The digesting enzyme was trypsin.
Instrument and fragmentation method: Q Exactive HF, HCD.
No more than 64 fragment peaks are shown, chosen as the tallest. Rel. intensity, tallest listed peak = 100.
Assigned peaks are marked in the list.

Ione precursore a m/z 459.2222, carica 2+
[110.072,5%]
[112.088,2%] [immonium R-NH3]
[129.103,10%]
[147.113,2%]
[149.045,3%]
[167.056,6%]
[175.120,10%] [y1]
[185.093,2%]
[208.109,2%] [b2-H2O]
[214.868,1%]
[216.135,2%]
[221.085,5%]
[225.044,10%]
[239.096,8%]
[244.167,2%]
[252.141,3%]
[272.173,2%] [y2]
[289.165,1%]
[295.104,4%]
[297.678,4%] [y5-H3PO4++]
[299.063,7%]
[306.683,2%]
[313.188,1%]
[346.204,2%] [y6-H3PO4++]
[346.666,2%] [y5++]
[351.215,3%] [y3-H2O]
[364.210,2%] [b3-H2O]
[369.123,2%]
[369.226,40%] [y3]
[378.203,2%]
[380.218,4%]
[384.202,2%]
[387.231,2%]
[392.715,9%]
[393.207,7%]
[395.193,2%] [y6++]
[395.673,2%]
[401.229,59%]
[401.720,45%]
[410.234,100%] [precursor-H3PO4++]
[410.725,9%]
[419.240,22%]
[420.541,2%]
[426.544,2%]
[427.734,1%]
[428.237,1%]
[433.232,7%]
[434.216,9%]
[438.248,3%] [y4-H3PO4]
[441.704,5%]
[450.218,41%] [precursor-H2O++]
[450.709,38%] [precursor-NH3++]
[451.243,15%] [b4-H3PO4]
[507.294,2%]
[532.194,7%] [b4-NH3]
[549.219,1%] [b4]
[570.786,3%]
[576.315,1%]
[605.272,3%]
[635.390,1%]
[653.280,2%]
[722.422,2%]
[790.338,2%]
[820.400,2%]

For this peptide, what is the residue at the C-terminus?
R, that is, arginine.

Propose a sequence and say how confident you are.
1. QPRS[+79.9663]PPR - 99%